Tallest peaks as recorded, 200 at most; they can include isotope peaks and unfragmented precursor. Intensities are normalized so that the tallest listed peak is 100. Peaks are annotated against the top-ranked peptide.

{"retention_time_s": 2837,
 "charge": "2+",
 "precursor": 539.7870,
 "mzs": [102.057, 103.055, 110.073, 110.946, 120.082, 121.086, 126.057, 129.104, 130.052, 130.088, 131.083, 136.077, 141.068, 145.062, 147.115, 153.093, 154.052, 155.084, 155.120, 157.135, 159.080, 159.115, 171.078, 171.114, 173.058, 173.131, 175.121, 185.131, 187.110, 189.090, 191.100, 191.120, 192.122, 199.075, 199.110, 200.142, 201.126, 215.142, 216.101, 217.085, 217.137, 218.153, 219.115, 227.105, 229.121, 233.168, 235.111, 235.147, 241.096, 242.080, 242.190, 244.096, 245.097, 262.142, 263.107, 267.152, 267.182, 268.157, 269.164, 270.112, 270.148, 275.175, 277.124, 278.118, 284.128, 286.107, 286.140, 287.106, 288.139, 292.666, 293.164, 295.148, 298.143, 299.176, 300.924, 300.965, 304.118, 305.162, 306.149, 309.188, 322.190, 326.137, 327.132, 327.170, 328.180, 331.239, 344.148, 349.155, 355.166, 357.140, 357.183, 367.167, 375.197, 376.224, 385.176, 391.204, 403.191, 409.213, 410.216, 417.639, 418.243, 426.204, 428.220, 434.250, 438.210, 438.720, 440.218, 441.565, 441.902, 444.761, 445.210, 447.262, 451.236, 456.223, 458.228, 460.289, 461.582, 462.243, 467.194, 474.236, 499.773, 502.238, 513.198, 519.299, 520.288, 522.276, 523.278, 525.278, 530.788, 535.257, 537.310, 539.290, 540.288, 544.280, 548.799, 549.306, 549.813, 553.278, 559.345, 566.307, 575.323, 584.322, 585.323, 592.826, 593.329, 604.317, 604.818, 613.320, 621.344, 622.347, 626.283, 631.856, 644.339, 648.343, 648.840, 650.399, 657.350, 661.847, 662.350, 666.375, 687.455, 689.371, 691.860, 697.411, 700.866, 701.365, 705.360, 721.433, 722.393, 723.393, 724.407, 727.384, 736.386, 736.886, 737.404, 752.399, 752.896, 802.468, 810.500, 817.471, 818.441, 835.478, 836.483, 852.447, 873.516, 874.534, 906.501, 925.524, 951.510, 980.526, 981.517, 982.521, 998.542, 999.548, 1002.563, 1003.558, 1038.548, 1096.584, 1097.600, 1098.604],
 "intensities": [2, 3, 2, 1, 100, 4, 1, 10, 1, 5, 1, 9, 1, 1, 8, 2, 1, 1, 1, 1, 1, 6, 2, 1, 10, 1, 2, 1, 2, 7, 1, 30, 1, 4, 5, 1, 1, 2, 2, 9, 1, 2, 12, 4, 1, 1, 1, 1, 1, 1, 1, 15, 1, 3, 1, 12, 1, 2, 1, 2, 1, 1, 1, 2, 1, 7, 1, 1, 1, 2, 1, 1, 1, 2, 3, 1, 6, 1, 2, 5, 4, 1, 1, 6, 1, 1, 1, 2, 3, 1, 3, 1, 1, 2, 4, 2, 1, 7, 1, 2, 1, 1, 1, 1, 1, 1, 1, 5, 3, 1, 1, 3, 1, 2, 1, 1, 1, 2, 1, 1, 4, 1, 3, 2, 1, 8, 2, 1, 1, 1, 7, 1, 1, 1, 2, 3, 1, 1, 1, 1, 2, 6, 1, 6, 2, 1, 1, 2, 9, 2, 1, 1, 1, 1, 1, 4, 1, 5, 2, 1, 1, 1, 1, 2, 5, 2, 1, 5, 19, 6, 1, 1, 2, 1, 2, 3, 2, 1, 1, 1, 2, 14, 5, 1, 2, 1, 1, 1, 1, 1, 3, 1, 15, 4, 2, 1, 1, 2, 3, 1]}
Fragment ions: 102.057 = E immonium | 120.082 = F immonium | 121.086 = F immonium M+1 | 145.062 = a2 | 173.058 = b2 | 175.121 = y1 | 216.101 = a3 | 244.096 = b3 | 245.097 = b3 M+1 | 305.162 = y2-NH3 | 322.190 = y2 | 357.183 = b4 | 418.243 = y7^2 | 440.218 = b5-H2O | 444.761 = y8-H2O^2 | 451.236 = y3 | 458.228 = b5 | 522.276 = y4 | 523.278 = y4 M+1 | 604.317 = y5-NH3 | 621.344 = y5 | 622.347 = y5 M+1 | 705.360 = y6-NH3 | 722.393 = y6 | 723.393 = y6 M+1 | 817.471 = y7-H2O | 835.478 = y7 | 836.483 = y7 M+1
Best match: DGALTVAEFR, probability 0.99
PTMs: none | Formula: C47H75N13O16 | Monoisotopic mass: 1077.5455 Da | Error: +12.9 ppm | Explained intensity: 35% | Neutral mass: 1077.559 Da | Order not shown by the fragments: D1-G2
Probable co-eluting peptide: FFPEGNDLIHATGAK (3+), giving 147.115 = y1 | 218.153 = y2 | 275.175 = y3 | 295.148 = b2 | 376.224 = y4 | 447.262 = y5 | 584.322 = y6 | 697.411 = y7 | 925.524 = y9 | 1096.584 = y11

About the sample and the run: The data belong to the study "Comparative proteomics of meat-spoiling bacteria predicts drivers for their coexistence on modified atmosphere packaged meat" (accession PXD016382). Recorded for this sample: material: bacterial cells; medium: meat simulation medium; time: exponential growth phase. Digestion was done with trypsin. Run on Q Exactive HF-X, fragmented with HCD.